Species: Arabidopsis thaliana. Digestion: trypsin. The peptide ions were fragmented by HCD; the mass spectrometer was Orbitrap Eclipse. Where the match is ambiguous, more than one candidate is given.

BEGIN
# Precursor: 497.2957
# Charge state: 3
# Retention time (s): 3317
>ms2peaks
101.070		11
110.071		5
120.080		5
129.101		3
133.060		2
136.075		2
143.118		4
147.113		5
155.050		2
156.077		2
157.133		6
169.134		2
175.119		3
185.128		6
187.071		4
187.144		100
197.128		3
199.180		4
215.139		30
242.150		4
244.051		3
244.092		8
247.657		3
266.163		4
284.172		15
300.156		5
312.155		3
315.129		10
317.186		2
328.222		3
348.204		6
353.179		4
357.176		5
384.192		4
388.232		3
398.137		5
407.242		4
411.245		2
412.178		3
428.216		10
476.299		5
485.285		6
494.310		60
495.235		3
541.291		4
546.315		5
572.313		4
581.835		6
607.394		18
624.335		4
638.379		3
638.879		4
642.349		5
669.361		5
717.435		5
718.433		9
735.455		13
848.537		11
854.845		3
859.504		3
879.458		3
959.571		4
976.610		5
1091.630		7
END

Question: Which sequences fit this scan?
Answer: TLIADQLQIPLHK
Conf.: 99%

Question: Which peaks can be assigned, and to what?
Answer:
a2: 187.144
y4: 494.310
b2: 215.139
y5: 607.394
y2: 284.172
y6: 735.455
imm. Q: 101.070
y7: 848.537
internal IADQ: 428.216
internal ADQ: 315.129
y6-NH3: 718.433
internal DQ: 244.092
y9: 1091.630
internal IA: 185.128
y10++: 581.835
internal IA-CO: 157.133
internal PLH: 348.204
internal IAD: 300.156
imm. H: 110.071
y4-H2O: 476.299
b6: 642.349
y1: 147.113
y9++: 546.315
y8: 976.610
internal DQL: 357.176
y11++ iso1: 638.879
internal QL: 242.150
y8-NH3: 959.571
b6-H2O: 624.335
y2-H2O: 266.163
internal AD: 187.071
b2-H2O: 197.128
b3: 328.222
y11++: 638.379
y1-H2O: 129.101
y4++: 247.657

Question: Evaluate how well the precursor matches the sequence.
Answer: With a calculated m/z of 497.2961, the error comes to -0.8 ppm.

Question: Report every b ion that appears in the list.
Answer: b2, b3 and b6.